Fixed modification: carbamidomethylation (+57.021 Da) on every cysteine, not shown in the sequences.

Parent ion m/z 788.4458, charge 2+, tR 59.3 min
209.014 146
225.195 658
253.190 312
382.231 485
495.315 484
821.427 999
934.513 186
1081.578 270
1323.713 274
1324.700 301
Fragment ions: 821.427 is y7, 934.513 is y8 +I, 1081.578 is y9 +F, 1323.713 is y11 +EL, 253.190 is b2 +(+26)-II, 382.231 is b3 +E, 495.315 is b4 +L, 225.195 is a2
Match: (+26)-IIELFIPYFPAAR (confidence 40%)
Neutral mass: 1574.877 Da

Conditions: In terms of species, the sample is from Flavobacterium johnsoniae UW101. Conditions of this sample: strain: UW101; material: soluble fraction; extract: SDS-PAGE gel bands, trypsin digest. The protease used was trypsin. Recorded on Orbitrap Fusion Lumos.